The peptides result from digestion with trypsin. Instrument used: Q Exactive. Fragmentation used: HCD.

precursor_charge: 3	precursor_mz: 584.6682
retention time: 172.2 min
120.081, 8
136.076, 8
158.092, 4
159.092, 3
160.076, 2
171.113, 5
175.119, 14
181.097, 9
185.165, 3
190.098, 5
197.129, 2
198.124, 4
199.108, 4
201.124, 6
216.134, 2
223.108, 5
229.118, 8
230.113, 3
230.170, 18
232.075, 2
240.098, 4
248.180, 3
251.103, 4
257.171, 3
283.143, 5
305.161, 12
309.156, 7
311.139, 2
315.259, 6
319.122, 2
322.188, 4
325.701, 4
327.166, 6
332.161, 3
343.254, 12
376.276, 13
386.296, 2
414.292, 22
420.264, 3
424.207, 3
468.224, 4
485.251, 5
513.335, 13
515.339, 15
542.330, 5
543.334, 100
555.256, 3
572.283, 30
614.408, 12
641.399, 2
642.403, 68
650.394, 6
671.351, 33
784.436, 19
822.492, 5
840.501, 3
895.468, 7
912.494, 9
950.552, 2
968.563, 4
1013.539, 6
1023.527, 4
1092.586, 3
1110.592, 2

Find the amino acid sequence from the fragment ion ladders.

Converting the precursor at m/z 584.6682 (3+) to neutral mass gives 1750.983 Da.

y ladder from the C-terminus, baseline water + proton = 19.018:
y1 175.119: +156.101 = R
y2 322.188: +147.069 = F
y3 485.251: +163.063 = Y
y4 572.283: +87.032 = S
y5 671.351: +99.068 = V
y6 784.436: +113.085 = L/I
y7 912.494: +128.058 = Q
y8 1013.539: +101.045 = T
y9 1110.592: +97.053 = P
MH+ exceeds the last y ion by 641.40, corresponding to a gap that this step does not resolve

The b ions, taken from the N-terminus, build up from a proton (1.007):
b1 343.254: +342.247 = L/I with the terminal +229.16
b2 414.292: +71.038 = A
b3 543.334: +129.042 = E
b4 642.403: +99.069 = V
b6 840.501: +198.098 = a gap that fits P + T (order open)
b7 968.563: +128.062 = Q

We match the spectrum to (+229.16)-LAEVPTQLVSYFR, calculated mass 1750.982 Da. The masses do not tell L from I, so that choice is not read from the ladders.

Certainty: 0.99
Ions assigned: 120.081 (F immonium) | 136.076 (Y immonium) | 158.092 (y(1)-NH3+) | 171.113 (int(PT-CO)) | 175.119 (y(1)+) | 181.097 (int(PT-H2O)) | 197.129 (int(VP)) | 199.108 (int(PT)) | 201.124 (int(EV-CO)) | 223.108 (int(SY-CO)) | 229.118 (int(EV)) | 230.113 (int(TQ)) | 230.170 (cleaved tag) | 251.103 (int(SY)) | 283.143 (int(YF-CO)) | 305.161 (y(2)-NH3+) | 309.156 (int(PTQ-H2O)) | 311.139 (int(YF)) | 315.259 (a(1)+) | 322.188 (y(2)+) | 327.166 (int(PTQ)) | 343.254 (b(1)+) | 386.296 (a(2)+) | 414.292 (b(2)+) | 468.224 (y(3)-NH3+) | 485.251 (y(3)+) | 515.339 (a(3)+) | 543.334 (b(3)+) | 555.256 (y(4)-NH3+) | 572.283 (y(4)+) | 614.408 (a(4)+) | 642.403 (b(4)+) | 671.351 (y(5)+) | 784.436 (y(6)+) | 822.492 (b(6)-H2O+) | 840.501 (b(6)+) | 895.468 (y(7)-NH3+) | 912.494 (y(7)+) | 950.552 (b(7)-H2O+) | 968.563 (b(7)+) | 1013.539 (y(8)+) | 1092.586 (y(9)-H2O+) | 1110.592 (y(9)+)